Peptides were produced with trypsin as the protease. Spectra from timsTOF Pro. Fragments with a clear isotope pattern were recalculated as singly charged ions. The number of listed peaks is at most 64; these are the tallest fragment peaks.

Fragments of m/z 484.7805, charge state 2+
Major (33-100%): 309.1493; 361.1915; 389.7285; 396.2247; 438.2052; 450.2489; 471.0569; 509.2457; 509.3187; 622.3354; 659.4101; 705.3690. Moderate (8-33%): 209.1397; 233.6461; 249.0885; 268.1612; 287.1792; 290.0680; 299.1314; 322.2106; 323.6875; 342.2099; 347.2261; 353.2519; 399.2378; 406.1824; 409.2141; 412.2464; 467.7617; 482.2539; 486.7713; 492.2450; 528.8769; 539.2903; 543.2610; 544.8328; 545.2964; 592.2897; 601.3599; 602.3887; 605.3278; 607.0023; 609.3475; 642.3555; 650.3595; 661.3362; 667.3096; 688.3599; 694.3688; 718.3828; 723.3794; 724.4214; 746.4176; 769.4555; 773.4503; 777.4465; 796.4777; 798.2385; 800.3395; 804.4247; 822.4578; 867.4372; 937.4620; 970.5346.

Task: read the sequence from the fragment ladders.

With m/z 484.7805 and charge 2+, the precursor has a neutral mass of 967.546 Da.

The y series goes from the C-terminus, and its starting value is water plus a proton (19.018):
y 347.2261: +328.2083 = unidentified residues
y 602.3887: +255.1626 = perhaps R + V (order unknown)
y 659.4101: +57.0214 = G
y 796.4777: +137.0676 = H
Delta (MH+ - last y): 172.08 = perhaps A + T (order unknown)

The b ladder begins at 1.007 (a proton) and is read from the N-terminus:
b 438.2052: +437.1979 = unidentified residues
b 509.2457: +71.0405 = A
b 622.3354: +113.0897 = L/I
b 723.3794: +101.0440 = T
b 822.4578: +99.0784 = V
From the final b ion to the whole peptide (MH+ minus water): 128.09 = K

Between the cleavages of b 438.2052 and y 602.3887, by the precursor mass: 71.03 = A

These steps get as far as <gap 172.08>HGAALTVK, leaving the gaps open. Leu and Ile weigh the same, so both are written L.

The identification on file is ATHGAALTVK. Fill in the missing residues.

172.08 = AT (calculated 172.085)
The peptide's calculated mass is 967.545 Da.

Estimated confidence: 0.99
What each peak is: y3 at 347.2261; y6 at 602.3887; y7 at 659.4101; y8 at 796.4777; b5 at 438.2052; b6 at 509.2457; b7 at 622.3354; b8 at 723.3794; b9 at 822.4578; y8-H2O^2 at 389.7285; b8-H2O at 705.3690; b9-H2O at 804.4247